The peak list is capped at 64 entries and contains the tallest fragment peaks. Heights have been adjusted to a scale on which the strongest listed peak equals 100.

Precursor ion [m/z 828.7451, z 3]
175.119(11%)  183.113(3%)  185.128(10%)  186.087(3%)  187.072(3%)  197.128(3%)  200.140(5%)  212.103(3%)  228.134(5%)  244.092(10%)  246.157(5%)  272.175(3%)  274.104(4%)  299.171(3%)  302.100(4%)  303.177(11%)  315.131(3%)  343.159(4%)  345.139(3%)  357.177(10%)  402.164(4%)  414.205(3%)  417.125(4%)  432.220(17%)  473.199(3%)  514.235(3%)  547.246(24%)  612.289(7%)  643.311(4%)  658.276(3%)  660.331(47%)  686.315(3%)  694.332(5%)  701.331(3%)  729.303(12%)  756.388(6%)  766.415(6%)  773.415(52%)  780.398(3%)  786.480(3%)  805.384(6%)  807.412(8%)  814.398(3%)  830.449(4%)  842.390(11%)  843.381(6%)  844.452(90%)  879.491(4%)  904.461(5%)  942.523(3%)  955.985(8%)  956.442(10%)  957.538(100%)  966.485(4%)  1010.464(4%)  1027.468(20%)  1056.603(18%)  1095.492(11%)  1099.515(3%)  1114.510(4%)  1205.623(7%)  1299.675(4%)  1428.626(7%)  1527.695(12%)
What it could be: {"AID(cam)EDQLNASADQVIALIDEQR": "toss-up", "(cam)-AIDEDQLNASADQVIALIDEQR": "long shot", "(cam)-AIDEDQLNASADQVIALLDEQR": "long shot"}
Observed mass: 2483.213 Da
Ions assigned (top candidate): y(8) = 957.538 | y(7) = 844.452 | y(6) = 773.415 | y(5) = 660.331 | y(4) = 547.246 | b(9) = 1027.468 | y(9) = 1056.603 | y(3) = 432.220 | b(6) = 729.303 | b(14) = 1527.695 | y(2) = 303.177 | b(7) = 842.390 | y(1) = 175.119 | b(2) = 185.128 | internal DQ = 244.092 | b(3) = 357.177 | b(13) = 1428.626 | y(6)-NH3 = 756.388 | internal LN-CO = 200.140 | internal LN = 228.134 | internal D(cam)ED = 417.125 | internal D(cam)E = 302.100 | b(10) = 1114.510 | internal SADQ = 402.164 | internal SAD = 274.104 | internal DQV = 343.159 | internal ADQ = 315.131 | y(3)-H2O = 414.205 | internal ASAD = 345.139 | internal AD = 187.072 | a(7) = 814.398 | internal NA = 186.087 | internal LNA = 299.171

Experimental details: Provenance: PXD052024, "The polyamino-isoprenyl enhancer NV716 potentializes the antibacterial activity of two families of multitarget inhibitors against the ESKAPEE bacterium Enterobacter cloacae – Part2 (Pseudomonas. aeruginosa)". Source species: Pseudomonas aeruginosa BWHPSA046. Sample details: strain: PAO1; material: total cell lysate; extract: streptavidin enrichment of desthiobiotin-clicked proteins. Proteins were proteolysed with trypsin. Recorded on Q Exactive Plus. Charge deconvolution was applied to those fragments whose charge was readable.